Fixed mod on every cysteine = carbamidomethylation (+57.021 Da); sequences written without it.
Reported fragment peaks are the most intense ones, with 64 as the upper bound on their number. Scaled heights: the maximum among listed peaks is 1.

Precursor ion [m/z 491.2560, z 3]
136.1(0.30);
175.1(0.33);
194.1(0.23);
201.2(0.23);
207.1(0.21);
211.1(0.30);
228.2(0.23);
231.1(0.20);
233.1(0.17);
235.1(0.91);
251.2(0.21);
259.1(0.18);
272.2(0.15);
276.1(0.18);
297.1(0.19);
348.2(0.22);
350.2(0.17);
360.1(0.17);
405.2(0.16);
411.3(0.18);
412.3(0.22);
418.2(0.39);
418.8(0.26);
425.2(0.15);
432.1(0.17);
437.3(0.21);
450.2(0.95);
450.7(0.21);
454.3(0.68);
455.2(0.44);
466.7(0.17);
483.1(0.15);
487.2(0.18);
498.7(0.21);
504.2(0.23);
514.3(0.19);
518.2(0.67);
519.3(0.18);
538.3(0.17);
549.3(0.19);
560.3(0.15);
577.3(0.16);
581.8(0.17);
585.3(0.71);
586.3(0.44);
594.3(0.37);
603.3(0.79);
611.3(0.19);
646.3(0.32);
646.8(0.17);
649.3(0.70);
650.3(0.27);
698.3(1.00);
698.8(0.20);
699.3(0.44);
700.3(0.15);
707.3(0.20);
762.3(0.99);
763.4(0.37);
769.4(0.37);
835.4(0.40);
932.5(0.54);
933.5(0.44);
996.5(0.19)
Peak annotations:
y1	175.1
y3++ or b2-NH3	211.1
b2	228.2
b7++	412.3
y7++	450.2
y8++	498.7
y4	518.2
y4 iso1	519.3
y9++	549.3
y5	649.3
y5 iso1	650.3
y6	762.3
y6 iso1	763.4
y8	996.5
Assignment: VQFTPHLMPM(+15.99)VR, probability 65%; alternatively VQFTPHLM(+15.99)PMVR, probability 35%
Taxon: Trichodesmium erythraeum

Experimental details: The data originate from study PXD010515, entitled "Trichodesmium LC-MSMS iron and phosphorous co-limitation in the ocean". The biological source of the sample is Trichodesmium erythraeum IMS101. Enzymatic digestion was performed using trypsin. The instrument used was Orbitrap Fusion. Fragment m/z values are accurate only to about 0.5.